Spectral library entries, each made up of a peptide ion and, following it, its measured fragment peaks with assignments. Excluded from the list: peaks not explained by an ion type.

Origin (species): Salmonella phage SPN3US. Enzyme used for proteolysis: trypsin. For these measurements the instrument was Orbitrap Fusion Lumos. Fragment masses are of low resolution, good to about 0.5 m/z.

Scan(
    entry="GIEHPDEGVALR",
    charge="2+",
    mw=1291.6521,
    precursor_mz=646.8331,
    peakList=[(110.13, 312, "imm. H"), (143.17, 106, "a2"), (171.07, 65, "b2"), (175.17, 100, "y1"), (409.31, 199, "a4 or b8-H2O(2+)"), (419.24, 14, "b4-H2O"), (428.82, 61, "y8(2+)"), (437.26, 222, "b4"), (488.31, 119, "y9-H2O(2+)"), (497.32, 218, "y5-H2O or y9(2+)"), (515.41, 79, "y5"), (552.88, 49, "y10-H2O(2+)"), (561.91, 50, "y10(2+)"), (638.00, 51, "p-H2O(2+)"), (644.43, 191, "y6"), (649.34, 16, "b6"), (759.39, 73, "y7"), (856.47, 999, "y8"), (857.48, 93, "y8 M+1"), (934.45, 19, "b9"), (993.44, 75, "y9"), (1005.46, 21, "b10"), (1122.54, 30, "y10")]
)
ID confidence: very strong